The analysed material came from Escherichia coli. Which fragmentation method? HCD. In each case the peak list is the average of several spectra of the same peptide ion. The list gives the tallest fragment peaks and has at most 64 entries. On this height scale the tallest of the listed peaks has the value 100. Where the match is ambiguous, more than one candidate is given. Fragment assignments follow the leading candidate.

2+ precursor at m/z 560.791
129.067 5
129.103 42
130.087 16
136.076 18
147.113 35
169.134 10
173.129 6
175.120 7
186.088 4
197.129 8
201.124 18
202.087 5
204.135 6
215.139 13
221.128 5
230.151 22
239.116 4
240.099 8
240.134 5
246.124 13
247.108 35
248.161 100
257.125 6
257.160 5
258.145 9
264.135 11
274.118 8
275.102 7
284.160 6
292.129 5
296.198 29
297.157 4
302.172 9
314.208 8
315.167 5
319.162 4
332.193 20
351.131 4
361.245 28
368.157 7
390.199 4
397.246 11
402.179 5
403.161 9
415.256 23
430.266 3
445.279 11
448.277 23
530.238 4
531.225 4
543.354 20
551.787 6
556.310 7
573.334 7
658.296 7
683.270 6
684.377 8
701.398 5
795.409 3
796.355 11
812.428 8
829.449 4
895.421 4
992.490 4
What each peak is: 147.113 y1 | 332.193 y3 | 445.279 y4 | 573.334 y5 | 701.398 y6 | 829.449 y7 | 292.129 b2 | 129.103 y1-H2O | 130.087 y1-NH3 | 257.160 y2-H2O | 258.145 y2-NH3 | 315.167 y3-NH3 | 556.310 y5-NH3 | 684.377 y6-NH3 | 812.428 y7-NH3 | 274.118 b2-H2O | 275.102 b2-NH3 | 402.179 b3-H2O | 403.161 b3-NH3 | 530.238 b4-H2O | 531.225 b4-NH3 | 658.296 b5-H2O | 264.135 a2 | 551.787 precursor-H2O^2 | 136.076 imm(Y)
Leading candidate: QYQQQLGQK
How sure: 0.99
Lower-ranked matches: none close
Mods: none
Molecular formula: C48H77N15O16
Matched intensity: 35%
Backbone bonds with an ion: 6 of 8
Protein match: Endolytic peptidoglycan transglycosylase RlpA (rlpA, P10100)
Protein's organism: Escherichia coli
Order not fixed by the main ion series: Q1-Y2, G7-Q8